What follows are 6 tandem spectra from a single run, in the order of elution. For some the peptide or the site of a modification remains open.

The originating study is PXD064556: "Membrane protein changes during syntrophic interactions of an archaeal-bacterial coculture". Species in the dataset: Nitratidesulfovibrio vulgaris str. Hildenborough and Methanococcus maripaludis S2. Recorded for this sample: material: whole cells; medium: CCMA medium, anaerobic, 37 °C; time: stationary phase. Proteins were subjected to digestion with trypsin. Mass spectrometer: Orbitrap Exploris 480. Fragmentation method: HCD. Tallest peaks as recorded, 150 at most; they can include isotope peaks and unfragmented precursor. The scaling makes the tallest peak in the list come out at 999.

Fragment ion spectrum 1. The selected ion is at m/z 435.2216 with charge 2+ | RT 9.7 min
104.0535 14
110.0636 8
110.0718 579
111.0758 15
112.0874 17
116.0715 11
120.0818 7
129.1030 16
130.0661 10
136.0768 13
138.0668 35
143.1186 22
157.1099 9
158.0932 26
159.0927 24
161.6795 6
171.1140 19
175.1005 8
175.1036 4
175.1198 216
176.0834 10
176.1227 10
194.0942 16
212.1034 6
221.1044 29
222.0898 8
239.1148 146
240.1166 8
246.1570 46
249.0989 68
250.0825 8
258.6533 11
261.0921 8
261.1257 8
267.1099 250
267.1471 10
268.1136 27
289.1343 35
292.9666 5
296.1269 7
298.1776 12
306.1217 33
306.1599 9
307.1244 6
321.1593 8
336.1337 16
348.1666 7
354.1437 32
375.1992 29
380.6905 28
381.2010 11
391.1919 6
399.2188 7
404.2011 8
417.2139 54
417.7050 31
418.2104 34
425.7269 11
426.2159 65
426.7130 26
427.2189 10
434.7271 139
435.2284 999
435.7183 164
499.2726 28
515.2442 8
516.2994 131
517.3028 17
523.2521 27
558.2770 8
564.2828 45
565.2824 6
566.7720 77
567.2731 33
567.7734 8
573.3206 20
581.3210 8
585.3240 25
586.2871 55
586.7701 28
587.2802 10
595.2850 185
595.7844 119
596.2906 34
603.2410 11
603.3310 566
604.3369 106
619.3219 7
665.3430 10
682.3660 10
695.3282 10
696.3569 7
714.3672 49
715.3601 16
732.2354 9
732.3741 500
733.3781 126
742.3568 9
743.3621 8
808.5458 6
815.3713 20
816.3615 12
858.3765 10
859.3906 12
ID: HESPLMR [secure, 99%]
Order not fixed by the main ion series: P4-L5
Fragment annotation:
immonium M	104.0535
immonium H	110.0718
immonium H M+1	111.0758
immonium R-NH3	112.0874
y1-H2O+	157.1099
y1-NH3+	158.0932
y1+	175.1198
y1+ M+1	176.1227
a2+	239.1148
a2+ M+1	240.1166
b2-H2O+	249.0989
y4++	258.6533
b2+	267.1099
b2+ M+1	268.1136
y2-NH3+	289.1343
SPL internal	298.1776
y2+	306.1599
b3-H2O+	336.1337
b6++	348.1666
b3+	354.1437
parent-H2O++	426.2159
ESPL internal	427.2189
y4-NH3+	499.2726
y4+	516.2994
y4+ M+1	517.3028
b5+	564.2828
b5+ M+1	565.2824
y5-H2O+	585.3240
y5+	603.3310
y5+ M+1	604.3369
b6+	695.3282
y6-H2O+	714.3672
y6+	732.3741
y6+ M+1	733.3781

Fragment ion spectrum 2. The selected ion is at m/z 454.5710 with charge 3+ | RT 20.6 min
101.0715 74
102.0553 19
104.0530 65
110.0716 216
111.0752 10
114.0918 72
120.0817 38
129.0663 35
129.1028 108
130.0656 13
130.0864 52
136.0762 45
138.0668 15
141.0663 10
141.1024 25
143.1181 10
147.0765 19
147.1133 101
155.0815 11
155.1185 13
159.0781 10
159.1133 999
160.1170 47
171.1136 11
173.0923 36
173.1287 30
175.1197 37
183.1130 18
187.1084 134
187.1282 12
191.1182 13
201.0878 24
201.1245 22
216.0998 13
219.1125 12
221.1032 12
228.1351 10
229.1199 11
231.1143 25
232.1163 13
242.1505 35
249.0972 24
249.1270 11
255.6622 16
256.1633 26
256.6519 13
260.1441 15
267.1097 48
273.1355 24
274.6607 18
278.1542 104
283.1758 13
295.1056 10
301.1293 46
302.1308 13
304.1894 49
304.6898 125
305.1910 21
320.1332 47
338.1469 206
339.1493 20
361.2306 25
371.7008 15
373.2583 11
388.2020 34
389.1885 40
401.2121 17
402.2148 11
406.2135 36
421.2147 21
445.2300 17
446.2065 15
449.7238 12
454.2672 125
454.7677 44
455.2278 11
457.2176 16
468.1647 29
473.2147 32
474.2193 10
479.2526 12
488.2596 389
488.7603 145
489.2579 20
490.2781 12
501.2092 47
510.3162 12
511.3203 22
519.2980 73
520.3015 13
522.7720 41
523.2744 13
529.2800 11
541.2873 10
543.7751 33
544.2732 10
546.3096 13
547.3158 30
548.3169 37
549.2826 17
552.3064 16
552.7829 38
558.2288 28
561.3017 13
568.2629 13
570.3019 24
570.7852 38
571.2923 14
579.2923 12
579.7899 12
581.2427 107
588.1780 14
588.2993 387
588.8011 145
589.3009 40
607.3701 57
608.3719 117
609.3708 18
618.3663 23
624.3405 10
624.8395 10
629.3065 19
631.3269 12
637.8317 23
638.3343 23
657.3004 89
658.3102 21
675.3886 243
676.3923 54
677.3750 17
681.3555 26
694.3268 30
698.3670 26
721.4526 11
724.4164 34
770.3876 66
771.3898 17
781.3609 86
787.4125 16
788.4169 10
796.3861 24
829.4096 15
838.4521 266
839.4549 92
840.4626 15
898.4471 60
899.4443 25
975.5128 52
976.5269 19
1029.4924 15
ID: SVAEHYGVLQMK [secure, 99%]
Order not fixed by the main ion series: none
Fragment annotation:
immonium Q	101.0715
immonium E	102.0553
immonium M	104.0530
immonium H	110.0716
immonium H M+1	111.0752
y1-H2O+	129.1028
y1-NH3+	130.0864
immonium Y	136.0762
VA-CO internal	143.1181
y1+	147.1133
a2+	159.1133
a2+ M+1	160.1170
VA internal	171.1136
AE-CO internal	173.0923
b2+	187.1084
AE internal	201.0878
LQ internal	242.1505
EH-H2O internal	249.0972
y2-H2O+	260.1441
EH internal	267.1097
HY-CO internal	273.1355
y2+	278.1542
HY internal	301.1293
HY internal M+1	302.1308
AEH internal	338.1469
AEH internal M+1	339.1493
y3-H2O+	388.2020
y3-NH3+	389.1885
y3+	406.2135
HYGV internal	457.2176
y8++	488.2596
y8++ M+1	488.7603
y8++ M+2	489.2579
AEHY internal	501.2092
y4+	519.2980
y4+ M+1	520.3015
y9-H2O++	543.7751
y9-H2O++ M+1	544.2732
y9++	552.7829
y10-H2O++	579.2923
y10-NH3++	579.7899
y10++	588.2993
y10++ M+1	588.8011
y10++ M+2	589.3009
y5+	618.3663
y11++	637.8317
y11++ M+1	638.3343
y6+	675.3886
y6+ M+1	676.3923
y7+	838.4521
y7+ M+1	839.4549
y7+ M+2	840.4626
y8+	975.5128

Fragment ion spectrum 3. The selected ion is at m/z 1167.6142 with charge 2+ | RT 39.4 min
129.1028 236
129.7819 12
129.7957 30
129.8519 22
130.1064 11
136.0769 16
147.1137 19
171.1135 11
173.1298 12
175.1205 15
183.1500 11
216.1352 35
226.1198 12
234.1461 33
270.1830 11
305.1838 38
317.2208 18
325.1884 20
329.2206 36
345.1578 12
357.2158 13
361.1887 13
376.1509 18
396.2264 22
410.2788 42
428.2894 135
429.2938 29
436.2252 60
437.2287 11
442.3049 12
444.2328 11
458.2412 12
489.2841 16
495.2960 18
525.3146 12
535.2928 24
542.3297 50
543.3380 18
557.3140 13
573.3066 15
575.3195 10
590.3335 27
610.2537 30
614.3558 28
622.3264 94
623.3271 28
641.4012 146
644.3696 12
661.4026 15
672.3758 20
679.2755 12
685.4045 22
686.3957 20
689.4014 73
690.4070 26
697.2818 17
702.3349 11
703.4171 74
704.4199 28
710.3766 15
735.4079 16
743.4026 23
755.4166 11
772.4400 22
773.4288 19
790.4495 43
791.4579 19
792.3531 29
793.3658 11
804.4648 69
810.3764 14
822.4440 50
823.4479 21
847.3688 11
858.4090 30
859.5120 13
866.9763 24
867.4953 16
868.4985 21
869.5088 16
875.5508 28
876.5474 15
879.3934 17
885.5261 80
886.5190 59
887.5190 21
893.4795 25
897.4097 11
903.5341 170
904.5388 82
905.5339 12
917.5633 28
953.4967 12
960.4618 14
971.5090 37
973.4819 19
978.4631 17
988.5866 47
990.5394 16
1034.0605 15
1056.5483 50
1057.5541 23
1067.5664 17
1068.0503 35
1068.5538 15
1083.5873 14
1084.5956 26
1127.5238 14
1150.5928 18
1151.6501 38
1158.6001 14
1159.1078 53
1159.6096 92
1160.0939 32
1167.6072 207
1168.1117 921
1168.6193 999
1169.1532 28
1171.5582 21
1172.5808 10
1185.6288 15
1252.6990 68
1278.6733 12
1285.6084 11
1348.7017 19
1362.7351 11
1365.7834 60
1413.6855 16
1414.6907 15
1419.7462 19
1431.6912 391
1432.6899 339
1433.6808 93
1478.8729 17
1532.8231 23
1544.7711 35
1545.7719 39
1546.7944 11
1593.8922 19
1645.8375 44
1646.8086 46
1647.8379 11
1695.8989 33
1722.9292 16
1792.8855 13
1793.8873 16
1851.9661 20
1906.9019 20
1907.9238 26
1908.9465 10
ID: SLKVNFTIPYDYASISVMASK [secure, 99%]
Order not fixed by the main ion series: S1-K3, P9-D11
Fragment annotation:
y1-H2O+	129.1028
immonium Y	136.0769
y1+	147.1137
a2+	173.1298
y2-H2O+	216.1352
y2+	234.1461
y3+	305.1838
b3+	329.2206
VNF internal	361.1887
PYD internal	376.1509
b4-H2O+	410.2788
b4+	428.2894
b4+ M+1	429.2938
y4+	436.2252
y4+ M+1	437.2287
KVNF internal	489.2841
y5+	535.2928
b5+	542.3297
b5+ M+1	543.3380
PYDYA internal	610.2537
y6+	622.3264
y6+ M+1	623.3271
a6+	661.4026
b6-NH3+	672.3758
b6+	689.4014
b6+ M+1	690.4070
PYDYAS internal	697.2818
y7+	735.4079
b7-H2O+	772.4400
b7-NH3+	773.4288
b7+	790.4495
b7+ M+1	791.4579
y8+	822.4440
y8+ M+1	823.4479
b8-H2O+	885.5261
y9+	893.4795
b8+	903.5341
b8+ M+1	904.5388
b8+ M+2	905.5339
y10+	1056.5483
y10+ M+1	1057.5541
parent-H2O++	1158.6001
parent-NH3++	1159.1078
parent-NH3++ M+1	1159.6096
parent++	1167.6072
b11+	1278.6733
y13-H2O+	1413.6855
y13-H2O+ M+1	1414.6907
y13+	1431.6912
y13+ M+1	1432.6899
y14+	1544.7711
y14+ M+1	1545.7719
y16+	1792.8855
y16+ M+1	1793.8873

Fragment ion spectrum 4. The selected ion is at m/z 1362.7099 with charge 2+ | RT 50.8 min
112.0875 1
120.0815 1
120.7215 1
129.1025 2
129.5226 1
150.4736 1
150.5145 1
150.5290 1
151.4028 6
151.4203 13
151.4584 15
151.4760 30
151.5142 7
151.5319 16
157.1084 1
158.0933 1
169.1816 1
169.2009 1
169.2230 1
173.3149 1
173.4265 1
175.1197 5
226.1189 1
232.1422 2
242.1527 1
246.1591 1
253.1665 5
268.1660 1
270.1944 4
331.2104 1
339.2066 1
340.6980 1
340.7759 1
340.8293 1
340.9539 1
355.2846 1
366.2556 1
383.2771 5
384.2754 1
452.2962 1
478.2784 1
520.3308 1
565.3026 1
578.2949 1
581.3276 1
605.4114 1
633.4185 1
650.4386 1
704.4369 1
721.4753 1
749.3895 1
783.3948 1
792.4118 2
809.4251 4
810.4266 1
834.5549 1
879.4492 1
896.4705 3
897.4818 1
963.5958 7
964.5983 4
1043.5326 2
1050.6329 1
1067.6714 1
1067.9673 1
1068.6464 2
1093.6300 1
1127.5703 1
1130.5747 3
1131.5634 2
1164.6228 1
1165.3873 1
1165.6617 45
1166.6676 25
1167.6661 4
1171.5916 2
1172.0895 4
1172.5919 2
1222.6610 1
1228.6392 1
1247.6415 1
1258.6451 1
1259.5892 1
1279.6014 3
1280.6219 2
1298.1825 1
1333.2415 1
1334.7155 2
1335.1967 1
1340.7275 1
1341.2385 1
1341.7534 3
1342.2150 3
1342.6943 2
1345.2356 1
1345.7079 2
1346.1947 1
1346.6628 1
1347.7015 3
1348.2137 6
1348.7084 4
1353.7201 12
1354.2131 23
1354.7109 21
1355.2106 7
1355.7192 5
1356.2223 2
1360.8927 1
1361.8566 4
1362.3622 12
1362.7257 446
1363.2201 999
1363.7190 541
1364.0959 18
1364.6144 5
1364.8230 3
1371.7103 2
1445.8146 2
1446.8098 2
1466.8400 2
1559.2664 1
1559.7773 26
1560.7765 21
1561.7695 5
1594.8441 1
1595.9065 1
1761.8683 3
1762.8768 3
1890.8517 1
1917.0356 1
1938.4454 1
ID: LRLPGLALESDGMLQSFSPFSFVGR [probable, 90%]
Order not fixed by the main ion series: L1-R2, P4-L6, P19-F20
Fragment annotation:
immonium R-NH3	112.0875
immonium F	120.0815
y1-H2O+	157.1084
y1-NH3+	158.0933
y1+	175.1197
y2+	232.1422
LQ internal	242.1527
b2-NH3+	253.1665
LPG internal	268.1660
b2+	270.1944
y3+	331.2104
PGLA internal	339.2066
a3+	355.2846
b3-NH3+	366.2556
b3+	383.2771
y4+	478.2784
b5-NH3+	520.3308
y5+	565.3026
PFSFV internal	578.2949
PGLALE internal	581.3276
b6-NH3+	633.4185
b6+	650.4386
b7-NH3+	704.4369
b7+	721.4753
y7-NH3+	792.4118
y7+	809.4251
y7+ M+1	810.4266
b8+	834.5549
y8-NH3+	879.4492
y8+	896.4705
y8+ M+1	897.4818
b9+	963.5958
b9+ M+1	964.5983
y9+	1043.5326
b10+	1050.6329
y10+	1130.5747
b11+	1165.6617
b11+ M+1	1166.6676
b11+ M+2	1167.6661
y22++	1171.5916
y22++ M+1	1172.0895
y22++ M+2	1172.5919
b12+	1222.6610
y11+	1258.6451
b13+	1353.7201
parent-NH3++	1354.2131
parent-NH3++ M+1	1354.7109
parent-NH3++ M+2	1355.2106
parent-NH3++ M+3	1355.7192
parent++	1362.7257
parent++ M+1	1363.2201
parent++ M+2	1363.7190
y12+	1371.7103
y14+	1559.7773
y14+ M+1	1560.7765
y14+ M+2	1561.7695
b15+	1594.8441
y17+	1890.8517

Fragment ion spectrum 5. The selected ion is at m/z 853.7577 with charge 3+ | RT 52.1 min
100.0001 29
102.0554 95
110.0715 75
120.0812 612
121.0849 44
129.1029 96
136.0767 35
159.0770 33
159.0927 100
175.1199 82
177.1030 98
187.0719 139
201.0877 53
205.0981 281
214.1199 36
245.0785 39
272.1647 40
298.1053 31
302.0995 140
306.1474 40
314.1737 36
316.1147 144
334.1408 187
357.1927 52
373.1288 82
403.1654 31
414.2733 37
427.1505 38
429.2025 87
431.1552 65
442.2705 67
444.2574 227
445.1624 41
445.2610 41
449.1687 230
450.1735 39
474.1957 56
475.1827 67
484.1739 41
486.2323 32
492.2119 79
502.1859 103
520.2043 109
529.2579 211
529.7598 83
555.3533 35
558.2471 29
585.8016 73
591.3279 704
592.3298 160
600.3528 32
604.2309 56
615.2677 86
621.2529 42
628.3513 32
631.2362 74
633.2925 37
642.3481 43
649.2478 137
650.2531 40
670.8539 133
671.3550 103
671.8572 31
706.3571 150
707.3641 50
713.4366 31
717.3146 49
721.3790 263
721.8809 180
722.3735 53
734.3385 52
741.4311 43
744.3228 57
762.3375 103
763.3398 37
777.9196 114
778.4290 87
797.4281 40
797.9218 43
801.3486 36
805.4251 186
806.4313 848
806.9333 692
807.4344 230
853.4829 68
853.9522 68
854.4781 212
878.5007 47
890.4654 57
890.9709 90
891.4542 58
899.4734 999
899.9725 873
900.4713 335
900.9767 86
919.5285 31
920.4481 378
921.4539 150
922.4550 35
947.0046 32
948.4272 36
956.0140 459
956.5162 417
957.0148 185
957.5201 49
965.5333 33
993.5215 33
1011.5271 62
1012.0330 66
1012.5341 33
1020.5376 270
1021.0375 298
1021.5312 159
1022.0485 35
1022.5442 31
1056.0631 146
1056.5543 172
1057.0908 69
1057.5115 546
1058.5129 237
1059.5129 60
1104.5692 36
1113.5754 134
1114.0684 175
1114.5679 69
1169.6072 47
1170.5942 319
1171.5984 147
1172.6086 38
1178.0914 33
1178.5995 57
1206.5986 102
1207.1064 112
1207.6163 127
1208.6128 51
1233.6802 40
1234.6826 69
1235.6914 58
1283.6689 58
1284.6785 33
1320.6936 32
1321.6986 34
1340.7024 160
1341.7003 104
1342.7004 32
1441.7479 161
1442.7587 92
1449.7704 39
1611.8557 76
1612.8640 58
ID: FGEDAELWGLTGLLHDVDFPATR [secure, 99%]
Order not fixed by the main ion series: P20-T22
Fragment annotation:
immonium E	102.0554
immonium H	110.0715
immonium F	120.0812
immonium F M+1	121.0849
TG internal	159.0770
immonium W	159.0927
y1+	175.1199
a2+	177.1030
GE internal	187.0719
AE internal	201.0877
b2+	205.0981
y4-NH3++	214.1199
ED internal	245.0785
EDA-H2O internal	298.1053
GED internal	302.0995
a3+	306.1474
AEL internal	314.1737
EDA internal	316.1147
b3+	334.1408
LWG internal	357.1927
DAEL internal	429.2025
b4-H2O+	431.1552
y4+	444.2574
y4+ M+1	445.2610
b4+	449.1687
b4+ M+1	450.1735
a5+	492.2119
b5+	520.2043
y9++	529.2579
y9++ M+1	529.7598
y10++	585.8016
y5+	591.3279
y5+ M+1	592.3298
a6+	621.2529
b6-H2O+	631.2362
y11++	642.3481
b6+	649.2478
b6+ M+1	650.2531
y12++	670.8539
y12++ M+1	671.3550
y12++ M+2	671.8572
y6+	706.3571
y6+ M+1	707.3641
y13++	721.3790
y13++ M+1	721.8809
a7+	734.3385
b7-H2O+	744.3228
b7+	762.3375
b7+ M+1	763.3398
y14++	777.9196
y15-H2O++	797.4281
y15-NH3++	797.9218
y7+	805.4251
y15++	806.4313
y15++ M+1	806.9333
y15++ M+2	807.4344
y16-H2O++	890.4654
y16-H2O++ M+1	890.9709
y16++	899.4734
y16++ M+1	899.9725
y16++ M+2	900.4713
y16++ M+3	900.9767
y8+	920.4481
y8+ M+1	921.4539
y8+ M+2	922.4550
y17-H2O++	947.0046
y17++	956.0140
y17++ M+1	956.5162
y17++ M+2	957.0148
y17++ M+3	957.5201
y18-H2O++	1011.5271
y18-H2O++ M+1	1012.0330
y18-H2O++ M+2	1012.5341
y18++	1020.5376
y18++ M+1	1021.0375
y18++ M+2	1021.5312
y19++	1056.0631
y9+	1057.5115
y9+ M+1	1058.5129
y9+ M+2	1059.5129
y20-H2O++	1104.5692
y20++	1113.5754
y20++ M+1	1114.0684
y20++ M+2	1114.5679
y10+	1170.5942
y10+ M+1	1171.5984
y10+ M+2	1172.6086
y21++	1178.0914
y21++ M+1	1178.5995
y22++	1206.5986
y22++ M+1	1207.1064
y22++ M+2	1207.6163
y11+	1283.6689
y11+ M+1	1284.6785
y12+	1340.7024
y12+ M+1	1341.7003
y12+ M+2	1342.7004
y13+	1441.7479
y13+ M+1	1442.7587
y15+	1611.8557
y15+ M+1	1612.8640

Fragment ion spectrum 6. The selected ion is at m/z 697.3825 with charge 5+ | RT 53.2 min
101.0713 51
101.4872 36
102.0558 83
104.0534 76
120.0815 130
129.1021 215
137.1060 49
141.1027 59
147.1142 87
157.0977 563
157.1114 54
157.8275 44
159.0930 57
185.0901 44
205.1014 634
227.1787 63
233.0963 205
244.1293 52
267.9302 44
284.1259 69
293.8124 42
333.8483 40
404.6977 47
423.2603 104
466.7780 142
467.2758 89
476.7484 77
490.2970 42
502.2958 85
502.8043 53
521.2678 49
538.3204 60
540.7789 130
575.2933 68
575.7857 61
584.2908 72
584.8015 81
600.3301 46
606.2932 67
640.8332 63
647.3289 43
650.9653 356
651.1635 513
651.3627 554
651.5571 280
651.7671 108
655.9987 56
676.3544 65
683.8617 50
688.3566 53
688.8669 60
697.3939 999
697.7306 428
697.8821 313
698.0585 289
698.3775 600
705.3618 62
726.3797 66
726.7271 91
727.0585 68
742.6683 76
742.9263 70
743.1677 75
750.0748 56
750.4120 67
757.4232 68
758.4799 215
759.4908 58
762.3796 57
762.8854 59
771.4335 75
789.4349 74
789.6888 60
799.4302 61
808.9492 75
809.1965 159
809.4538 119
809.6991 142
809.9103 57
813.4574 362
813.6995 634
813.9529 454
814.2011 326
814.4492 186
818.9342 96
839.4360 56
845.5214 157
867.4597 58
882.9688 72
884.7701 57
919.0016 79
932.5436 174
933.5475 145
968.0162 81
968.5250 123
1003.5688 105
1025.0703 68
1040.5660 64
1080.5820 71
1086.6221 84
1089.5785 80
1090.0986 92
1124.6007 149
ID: TMPADIREQAAQSLENLKAVLEAASSGLDKVVK [uncertain, 60%]; something unlisted [uncertain, 40%]
Fragment annotation:
immonium Q	101.0713
immonium E	102.0558
immonium M	104.0534
y1-H2O+	129.1021
y1+	147.1142
a2+	205.1014
b2+	233.0963
y8++	423.2603
y9++	466.7780
y9++ M+1	467.2758
y10++	502.2958
y31^5	650.9653
y31^5 M+1	651.1635
y31^5 M+2	651.3627
y7+	758.4799
y8+	845.5214
y9+	932.5436
y9+ M+1	933.5475
y10+	1003.5688